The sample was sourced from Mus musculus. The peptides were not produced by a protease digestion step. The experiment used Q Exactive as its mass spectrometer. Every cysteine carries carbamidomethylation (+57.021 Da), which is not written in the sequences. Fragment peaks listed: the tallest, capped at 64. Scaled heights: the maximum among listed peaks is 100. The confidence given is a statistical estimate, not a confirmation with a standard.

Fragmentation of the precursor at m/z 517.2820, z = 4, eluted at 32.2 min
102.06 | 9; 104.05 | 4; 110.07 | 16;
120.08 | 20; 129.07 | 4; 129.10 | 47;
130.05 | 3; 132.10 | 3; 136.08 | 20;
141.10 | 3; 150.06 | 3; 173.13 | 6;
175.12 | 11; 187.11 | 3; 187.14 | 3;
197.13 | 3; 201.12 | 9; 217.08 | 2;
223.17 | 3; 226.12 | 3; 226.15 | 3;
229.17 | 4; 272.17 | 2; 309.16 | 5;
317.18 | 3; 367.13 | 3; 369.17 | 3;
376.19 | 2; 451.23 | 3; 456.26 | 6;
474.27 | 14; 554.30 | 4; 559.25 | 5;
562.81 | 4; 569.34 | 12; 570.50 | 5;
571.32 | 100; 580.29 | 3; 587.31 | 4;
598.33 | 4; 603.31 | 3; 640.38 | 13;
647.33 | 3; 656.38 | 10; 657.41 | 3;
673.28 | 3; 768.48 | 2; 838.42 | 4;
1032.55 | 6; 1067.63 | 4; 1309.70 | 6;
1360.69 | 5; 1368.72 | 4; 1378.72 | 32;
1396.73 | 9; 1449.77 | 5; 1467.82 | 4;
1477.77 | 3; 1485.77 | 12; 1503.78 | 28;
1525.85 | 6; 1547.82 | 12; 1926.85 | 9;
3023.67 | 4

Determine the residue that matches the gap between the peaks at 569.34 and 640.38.
The spacing of 71.04 matches alanine (A), whose residue mass is 71.04.

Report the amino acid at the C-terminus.
R = arginine.

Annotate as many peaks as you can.
175.12 is y1 +R | 474.27 is y4 +GIE | 571.32 is y5 +P | 456.26 is b4 | 569.34 is b5 +I | 640.38 is b6 +A | 768.48 is b7 +K | 562.81 is b12(2+) | 598.33 is b13(2+) +A | 1309.70 is b15 +GG | 1396.73 is b16 +S | 554.30 is y5-NH3 | 1378.72 is b16-H2O | 129.07 is internal GA | 187.11 is internal SV | 197.13 is internal VP | 102.06 is imm(E)

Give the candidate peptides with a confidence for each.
{"RGEIIAKQGGGGAGGSVPGIER": "very high, 99%"}

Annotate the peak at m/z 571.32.
m/z 571.32 corresponds to y5, i.e. the last 5 residues (PGIER), charge 1+.

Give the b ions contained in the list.
b4, b5, b6, b7, b12, b13, b15 and b16.